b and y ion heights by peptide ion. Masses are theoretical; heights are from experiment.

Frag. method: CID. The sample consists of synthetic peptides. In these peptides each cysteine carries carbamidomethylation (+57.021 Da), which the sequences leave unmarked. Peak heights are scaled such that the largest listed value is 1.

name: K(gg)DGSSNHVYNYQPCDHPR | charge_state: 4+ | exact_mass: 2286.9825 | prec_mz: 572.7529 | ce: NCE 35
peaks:
205.119 ; intensité 0.040 "y3^2"
261.118 ; intensité 0.010 "y6^3"
272.172 ; intensité 0.090 "y2"
358.172 ; intensité 0.070 "b2"
391.174 ; intensité 0.580 "y6^2"
396.173 ; intensité 0.010 "y9^3"
406.183 ; intensité 0.070 "b10^3"
409.231 ; intensité 0.110 "y3"
415.194 ; intensité 0.010 "b3"
420.683 ; intensité 0.200 "b7^2"
455.203 ; intensité 0.030 "y7^2"
460.537 ; intensité 0.070 "b11^3"
470.218 ; intensité 0.240 "b8^2"
483.551 ; intensité 0.030 "y11^3"
503.224 ; intensité 0.020 "b12^3"
524.258 ; intensité 0.100 "y4"
529.237 ; intensité 0.070 "y12^3"
535.574 ; intensité 0.030 "b13^3"
536.735 ; intensité 0.040 "y8^2"
551.749 ; intensité 0.160 "b9^2"
593.757 ; intensité 0.060 "y9^2"
596.262 ; intensité 0.010 "y14^3"
608.771 ; intensité 0.790 "b10^2"
625.273 ; intensité 0.030 "y15^3"
644.280 ; intensité 0.310 "y16^3"
672.947 ; intensité 0.040 "b16^3"
675.288 ; intensité 0.690 "y10^2"
682.622 ; intensité 0.100 "y17^3"
684.288 ; intensité 0.070 "y5"
690.302 ; intensité 0.520 "b11^2"
703.301 ; intensité 0.060 "b6"
724.822 ; intensité 0.080 "y11^2"
754.332 ; intensité 0.370 "b12^2"
781.341 ; intensité 1.000 "y6"
840.359 ; intensité 0.030 "b7"
909.400 ; intensité 0.020 "y7"
939.428 ; intensité 0.010 "b8"
940.387 ; intensité 0.040 "b15^2"
1023.430 ; intensité 0.020 "y17^2"
1102.491 ; intensité 0.010 "b9"

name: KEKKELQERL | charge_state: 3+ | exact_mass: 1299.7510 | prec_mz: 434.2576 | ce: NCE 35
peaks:
378.734 ; intensité 0.167 "b6^2"
386.240 ; intensité 0.167 "b3"
417.246 ; intensité 1.000 "y3"
458.267 ; intensité 0.167 "y7^2"
522.314 ; intensité 0.917 "y8^2"
545.304 ; intensité 0.333 "y4"
586.835 ; intensité 1.000 "y9^2"
658.388 ; intensité 0.167 "y5"
787.431 ; intensité 0.083 "y6"

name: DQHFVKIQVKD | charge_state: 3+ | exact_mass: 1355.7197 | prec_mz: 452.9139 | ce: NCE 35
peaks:
134.045 ; intensité 0.014 "y1"
244.093 ; intensité 0.081 "b2"
245.137 ; intensité 0.014 "y4^2"
262.140 ; intensité 0.041 "y2"
301.679 ; intensité 0.081 "y5^2"
361.208 ; intensité 0.068 "y3"
365.727 ; intensité 0.081 "y6^2"
378.195 ; intensité 0.027 "b6^2"
381.152 ; intensité 0.095 "b3"
415.261 ; intensité 0.500 "y7^2"
434.737 ; intensité 0.216 "b7^2"
488.795 ; intensité 0.230 "y8^2"
489.267 ; intensité 0.216 "y4"
498.767 ; intensité 0.041 "b8^2"
528.220 ; intensité 0.068 "b4"
548.301 ; intensité 0.176 "b9^2"
557.324 ; intensité 1.000 "y9^2"
602.351 ; intensité 0.081 "y5"
612.348 ; intensité 0.095 "b10^2"
621.354 ; intensité 0.068 "y10^2"
627.289 ; intensité 0.149 "b5"
730.446 ; intensité 0.027 "y6"
755.383 ; intensité 0.027 "b6"
829.514 ; intensité 0.041 "y7"

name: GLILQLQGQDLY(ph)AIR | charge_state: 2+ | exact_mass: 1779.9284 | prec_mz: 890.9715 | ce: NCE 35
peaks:
284.197 ; intensité 0.070 "b3"
288.203 ; intensité 0.020 "y2"
359.240 ; intensité 0.120 "y3"
397.281 ; intensité 0.090 "b4"
508.234 ; intensité 0.120 "y8^2"
525.340 ; intensité 0.110 "b5"
602.270 ; intensité 0.210 "y4"
628.805 ; intensité 0.050 "y10^2"
638.424 ; intensité 0.220 "b6"
692.835 ; intensité 0.050 "y11^2"
715.354 ; intensité 0.120 "y5"
749.377 ; intensité 0.420 "y12^2"
766.482 ; intensité 0.180 "b7"
805.919 ; intensité 0.070 "y13^2"
823.504 ; intensité 0.060 "b8"
830.381 ; intensité 0.270 "y6"
951.562 ; intensité 0.070 "b9"
958.439 ; intensité 0.030 "y7"
1015.461 ; intensité 1.000 "y8"
1066.589 ; intensité 0.040 "b10"
1143.519 ; intensité 0.040 "y9"
1179.673 ; intensité 0.070 "b11"
1256.604 ; intensité 0.400 "y10"
1384.662 ; intensité 0.020 "y11"
1422.703 ; intensité 0.100 "b12"
1493.740 ; intensité 0.030 "b13"
1497.746 ; intensité 0.030 "y12"
1606.824 ; intensité 0.080 "b14"

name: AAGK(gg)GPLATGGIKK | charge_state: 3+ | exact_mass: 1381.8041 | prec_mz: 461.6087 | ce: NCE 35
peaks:
143.081 ; intensité 0.030 "b2"
302.195 ; intensité 0.070 "y6^2"
337.713 ; intensité 0.040 "y7^2"
355.203 ; intensité 0.020 "b7^2"
390.722 ; intensité 0.010 "b8^2"
441.246 ; intensité 0.040 "b9^2"
442.782 ; intensité 0.200 "y9^2"
445.313 ; intensité 0.030 "y4"
471.293 ; intensité 0.190 "y10^2"
499.262 ; intensité 0.010 "b5"
502.335 ; intensité 0.090 "y5"
592.362 ; intensité 0.090 "y11^2"
603.382 ; intensité 0.120 "y6"
618.857 ; intensité 0.020 "b13^2"
620.872 ; intensité 1.000 "y12^2"
656.391 ; intensité 0.120 "y13^2"
674.420 ; intensité 0.060 "y7"
709.399 ; intensité 0.030 "b7"
780.436 ; intensité 0.020 "b8"
941.578 ; intensité 0.010 "y10"
1108.611 ; intensité 0.010 "b12"

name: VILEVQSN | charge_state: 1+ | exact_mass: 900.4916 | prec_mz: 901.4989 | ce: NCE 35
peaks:
326.244 ; intensité 0.050 "b3"
348.151 ; intensité 0.160 "y3"
447.220 ; intensité 0.210 "y4"
455.286 ; intensité 0.490 "b4"
554.355 ; intensité 0.950 "b5"
576.262 ; intensité 0.130 "y5"
682.413 ; intensité 0.990 "b6"
689.346 ; intensité 0.380 "y6"
769.445 ; intensité 1.000 "b7"
802.430 ; intensité 0.020 "y7"

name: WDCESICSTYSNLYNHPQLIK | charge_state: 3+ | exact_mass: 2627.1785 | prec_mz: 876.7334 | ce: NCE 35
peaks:
299.700 ; intensité 0.020 "y5^2"
302.114 ; intensité 0.030 "b2"
373.281 ; intensité 0.020 "y3"
425.251 ; intensité 0.020 "y7^2"
462.144 ; intensité 0.050 "b3"
501.340 ; intensité 0.030 "y4"
506.782 ; intensité 0.020 "y8^2"
563.324 ; intensité 0.040 "y9^2"
591.187 ; intensité 0.080 "b4"
598.392 ; intensité 0.100 "y5"
620.346 ; intensité 0.020 "y10^2"
663.862 ; intensité 0.060 "y11^2"
678.219 ; intensité 0.050 "b5"
735.451 ; intensité 0.040 "y6"
745.394 ; intensité 0.120 "y12^2"
791.303 ; intensité 0.070 "b6"
795.917 ; intensité 0.160 "y13^2"
839.433 ; intensité 0.420 "y14^2"
849.494 ; intensité 0.080 "y7"
919.449 ; intensité 1.000 "y15^2"
951.333 ; intensité 0.020 "b7"
975.991 ; intensité 0.370 "y16^2"
1012.557 ; intensité 0.080 "y8"
1015.904 ; intensité 0.040 "b16^2"
1019.507 ; intensité 0.530 "y17^2"
1038.366 ; intensité 0.020 "b8"
1084.028 ; intensité 0.330 "y18^2"
1128.460 ; intensité 0.020 "b18^2"
1139.413 ; intensité 0.010 "b9"
1164.043 ; intensité 0.610 "y19^2"
1185.002 ; intensité 0.240 "b19^2"
1221.557 ; intensité 0.200 "y20^2"
1241.544 ; intensité 0.050 "b20^2"
1326.716 ; intensité 0.030 "y11"

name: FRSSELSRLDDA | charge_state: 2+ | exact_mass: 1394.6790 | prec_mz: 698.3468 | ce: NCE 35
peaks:
304.177 ; intensité 0.020 "b2"
482.254 ; intensité 0.040 "b8^2"
538.796 ; intensité 0.020 "b9^2"
589.294 ; intensité 0.010 "y5"
596.309 ; intensité 0.410 "b10^2"
607.283 ; intensité 0.080 "b5"
624.813 ; intensité 0.020 "y11^2"
653.823 ; intensité 1.000 "b11^2"
676.326 ; intensité 0.030 "y6"
720.367 ; intensité 0.030 "b6"
789.410 ; intensité 0.070 "y7"
807.400 ; intensité 0.020 "b7"
1005.485 ; intensité 0.020 "y9"
1092.517 ; intensité 0.080 "y10"

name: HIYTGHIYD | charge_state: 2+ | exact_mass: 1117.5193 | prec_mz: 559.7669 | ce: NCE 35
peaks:
251.150 ; intensité 0.240 "b2"
297.108 ; intensité 0.240 "y2"
355.174 ; intensité 0.800 "b6^2"
410.192 ; intensité 0.050 "y3"
411.716 ; intensité 1.000 "b7^2"
414.214 ; intensité 0.030 "b3"
493.248 ; intensité 0.700 "b8^2"
515.261 ; intensité 0.030 "b4"
547.251 ; intensité 0.020 "y4"
572.283 ; intensité 0.120 "b5"
604.273 ; intensité 0.020 "y5"
705.320 ; intensité 0.040 "y6"
709.342 ; intensité 0.420 "b6"
822.426 ; intensité 0.380 "b7"
868.384 ; intensité 0.440 "y7"
981.468 ; intensité 0.060 "y8"

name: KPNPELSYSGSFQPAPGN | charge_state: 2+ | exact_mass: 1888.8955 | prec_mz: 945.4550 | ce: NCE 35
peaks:
287.135 ; intensité 0.330 "y3"
340.198 ; intensité 0.020 "b3"
358.172 ; intensité 0.030 "y4"
437.251 ; intensité 0.010 "b4"
455.225 ; intensité 0.440 "y5"
566.293 ; intensité 0.060 "b5"
583.283 ; intensité 0.080 "y6"
679.377 ; intensité 0.120 "b6"
718.346 ; intensité 0.050 "b13^2"
730.352 ; intensité 0.040 "y7"
766.409 ; intensité 0.080 "b7"
802.391 ; intensité 0.260 "b15^2"
817.384 ; intensité 0.020 "y8"
850.918 ; intensité 0.050 "b16^2"
874.405 ; intensité 0.050 "y9"
879.428 ; intensité 0.210 "b17^2"
929.473 ; intensité 0.160 "b8"
961.437 ; intensité 0.050 "y10"
1016.505 ; intensité 0.070 "b9"
1073.526 ; intensité 0.040 "b10"
1124.501 ; intensité 0.040 "y11"
1160.558 ; intensité 0.060 "b11"
1211.533 ; intensité 0.080 "y12"
1307.627 ; intensité 0.220 "b12"
1324.617 ; intensité 0.020 "y13"
1435.685 ; intensité 1.000 "b13"
1532.738 ; intensité 0.020 "b14"
1550.712 ; intensité 0.030 "y15"
1603.775 ; intensité 0.820 "b15"
1664.755 ; intensité 0.030 "y16"

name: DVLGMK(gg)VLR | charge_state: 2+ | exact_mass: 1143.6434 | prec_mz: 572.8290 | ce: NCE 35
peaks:
175.119 ; intensité 0.050 "y1"
215.103 ; intensité 0.140 "b2"
288.203 ; intensité 0.090 "y2"
328.187 ; intensité 0.050 "b3"
380.729 ; intensité 0.040 "y5^2"
385.208 ; intensité 0.060 "b4"
387.271 ; intensité 0.110 "y3"
409.239 ; intensité 0.090 "y6^2"
465.781 ; intensité 1.000 "y7^2"
515.315 ; intensité 0.160 "y8^2"
516.249 ; intensité 0.090 "b5"
629.409 ; intensité 0.210 "y4"
758.387 ; intensité 0.030 "b6"
760.450 ; intensité 0.110 "y5"
817.471 ; intensité 0.620 "y6"
857.455 ; intensité 0.050 "b7"
930.555 ; intensité 0.150 "y7"
970.539 ; intensité 0.100 "b8"